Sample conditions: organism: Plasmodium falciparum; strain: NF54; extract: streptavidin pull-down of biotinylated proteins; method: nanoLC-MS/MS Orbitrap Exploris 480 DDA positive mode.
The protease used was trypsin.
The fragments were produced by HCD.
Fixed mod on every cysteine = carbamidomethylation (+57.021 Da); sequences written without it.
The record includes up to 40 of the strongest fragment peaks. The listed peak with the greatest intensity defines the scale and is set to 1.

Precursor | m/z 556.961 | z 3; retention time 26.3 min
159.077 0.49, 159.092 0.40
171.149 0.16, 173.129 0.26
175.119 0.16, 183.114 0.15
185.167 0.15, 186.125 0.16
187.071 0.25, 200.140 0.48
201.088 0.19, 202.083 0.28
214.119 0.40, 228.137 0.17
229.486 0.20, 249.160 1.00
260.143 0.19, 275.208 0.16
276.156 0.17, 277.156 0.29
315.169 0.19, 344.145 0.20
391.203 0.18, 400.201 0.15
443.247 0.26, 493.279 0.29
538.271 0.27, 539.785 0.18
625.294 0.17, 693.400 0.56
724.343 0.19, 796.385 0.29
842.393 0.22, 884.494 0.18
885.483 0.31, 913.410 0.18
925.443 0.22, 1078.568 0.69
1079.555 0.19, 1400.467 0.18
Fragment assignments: 249.16 [a2+], 275.21 [y2+], 277.16 [b2+], 315.17 [LNS internal], 391.20 [b3+], 493.28 [y4+], 539.79 [y10++], 693.40 [y6+], 1078.57 [y10+]
Potential peptides: {"YLNSIGDNVSISMKK": "90%"}
Modified residues: none | Theoretical neutral mass: 1667.8553 Da | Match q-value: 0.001 | Neutral mass: 1667.861 Da